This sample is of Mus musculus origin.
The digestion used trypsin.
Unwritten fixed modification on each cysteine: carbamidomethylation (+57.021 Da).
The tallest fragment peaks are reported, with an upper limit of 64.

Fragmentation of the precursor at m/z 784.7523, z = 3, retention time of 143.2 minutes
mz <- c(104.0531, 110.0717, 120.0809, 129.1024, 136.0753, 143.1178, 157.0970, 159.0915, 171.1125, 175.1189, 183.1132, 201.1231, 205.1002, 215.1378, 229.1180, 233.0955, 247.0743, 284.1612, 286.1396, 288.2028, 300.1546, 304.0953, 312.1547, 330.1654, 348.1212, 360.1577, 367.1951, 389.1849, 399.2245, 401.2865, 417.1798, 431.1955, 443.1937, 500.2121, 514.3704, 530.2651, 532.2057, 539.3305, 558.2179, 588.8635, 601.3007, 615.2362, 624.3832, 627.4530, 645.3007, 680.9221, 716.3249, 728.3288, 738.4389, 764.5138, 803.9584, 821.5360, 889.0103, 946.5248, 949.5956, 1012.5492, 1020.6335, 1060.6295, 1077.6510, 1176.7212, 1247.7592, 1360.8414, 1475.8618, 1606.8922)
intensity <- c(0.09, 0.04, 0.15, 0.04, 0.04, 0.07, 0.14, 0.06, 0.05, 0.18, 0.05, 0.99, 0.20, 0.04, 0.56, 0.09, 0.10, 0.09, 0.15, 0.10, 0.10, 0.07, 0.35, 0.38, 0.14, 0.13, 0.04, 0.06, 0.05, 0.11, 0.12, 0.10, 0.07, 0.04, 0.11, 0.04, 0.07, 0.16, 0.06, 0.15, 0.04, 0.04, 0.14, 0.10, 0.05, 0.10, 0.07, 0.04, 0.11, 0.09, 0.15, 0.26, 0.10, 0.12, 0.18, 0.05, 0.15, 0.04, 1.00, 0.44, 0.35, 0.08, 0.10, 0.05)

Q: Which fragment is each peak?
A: 1077.6510 is y_10, 201.1231 is a_2, 229.1180 is b_2, 1176.7212 is y_11, 330.1654 is b_3, 1247.7592 is y_12, 312.1547 is b_3-H2O, 821.5360 is y_7, 205.1002 is TM-CO internal, 175.1189 is y_1, 949.5956 is y_8, 539.3305 is y_10^2+, 803.9584 is y_15^2+, 588.8635 is y_11^2+, 1020.6335 is y_9, 286.1396 is DGL internal, 157.0970 is VG internal, 624.3832 is y_12^2+, 348.1212 is TMD internal, 360.1577 is LMD internal, 417.1798 is MDGL internal, 946.5248 is y_18^2+, 514.3704 is y_4, 401.2865 is y_3, 738.4389 is y_14^2+, 288.2028 is y_2, 247.0743 is MD internal, 680.9221 is y_13^2+, 1475.8618 is y_14, 627.4530 is y_5, 300.1546 is DLA internal, 889.0103 is y_17^2+, 431.1955 is MDLA internal, 233.0955 is TM internal, 104.0531 is imm M, 764.5138 is y_6, 1360.8414 is y_13, 143.1178 is GL-CO internal, 304.0953 is MDG internal, 443.1937 is b_4-H2O, 558.2179 is b_5-H2O, 171.1125 is GL internal, 399.2245 is DLAV internal, 129.1024 is VG-CO internal, 215.1378 is LT internal, 728.3288 is b_7-H2O, 110.0717 is imm H, 1060.6295 is y_10-NH3

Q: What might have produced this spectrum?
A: DLTMDGLMDLAVGAQGHLLLLR (prob. 0.99)

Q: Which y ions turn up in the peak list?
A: y1, y2, y3, y4, y5, y6, y7, y8, y9, y10, y11, y12, y13, y14, y15, y17 and y18.

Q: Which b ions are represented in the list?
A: b2 and b3.